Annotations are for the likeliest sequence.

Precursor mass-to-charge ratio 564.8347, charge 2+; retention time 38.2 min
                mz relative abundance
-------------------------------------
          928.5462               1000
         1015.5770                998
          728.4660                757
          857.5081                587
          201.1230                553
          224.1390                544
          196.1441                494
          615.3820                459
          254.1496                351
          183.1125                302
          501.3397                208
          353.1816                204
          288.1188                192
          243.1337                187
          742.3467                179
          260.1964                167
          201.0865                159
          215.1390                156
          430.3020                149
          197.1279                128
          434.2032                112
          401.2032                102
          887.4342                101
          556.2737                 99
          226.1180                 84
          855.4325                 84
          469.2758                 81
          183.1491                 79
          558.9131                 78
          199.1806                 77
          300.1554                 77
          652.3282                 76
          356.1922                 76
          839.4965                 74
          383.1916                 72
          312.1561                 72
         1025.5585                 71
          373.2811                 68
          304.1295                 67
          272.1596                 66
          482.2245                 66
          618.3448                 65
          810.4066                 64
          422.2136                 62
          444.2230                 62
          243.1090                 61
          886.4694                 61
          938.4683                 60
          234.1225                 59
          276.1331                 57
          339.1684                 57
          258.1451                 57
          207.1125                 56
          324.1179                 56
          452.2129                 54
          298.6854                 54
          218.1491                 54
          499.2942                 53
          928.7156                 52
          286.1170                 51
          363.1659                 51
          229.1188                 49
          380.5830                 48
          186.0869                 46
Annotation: 260.1964 y2 | 373.2811 y3 | 430.3020 y4 | 501.3397 y5 | 615.3820 y6 | 728.4660 y7 | 857.5081 y8 | 928.5462 y9 | 1015.5770 y10 | 201.1230 b2 | 272.1596 b3 | 401.2032 b4 | 839.4965 y8-18 | 183.1125 b2-18 | 254.1496 b3-18 | 383.1916 b4-18 | 186.0869 internal NA | 201.0865 internal AE | 215.1390 internal EL-28 | 243.1090 internal NAG | 243.1337 internal EL | 288.1188 internal SAE | 356.1922 internal LNAG
Top candidate: LSAELNAGILK (confidence 0.99)
Mods: none
Formula: C50H89N13O16
Share of listed intensity explained: 63%
Bonds covered: 9 of 10
From protein: Sensitive to high expression protein 9, mitochondrial (CTHT_0037090, G0S7P7)
Residues: 323-333
Species: Chaetomium thermophilum
Stretches of unproven order: L10-K11

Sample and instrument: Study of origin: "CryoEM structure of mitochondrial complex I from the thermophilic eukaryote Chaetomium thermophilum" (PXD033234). The sample was prepared from Thermochaetoides thermophila. Experimental condition: material: purified mitochondrial complex I. Enzyme: trypsin. Fragmentation: HCD; instrument: Orbitrap Fusion Lumos.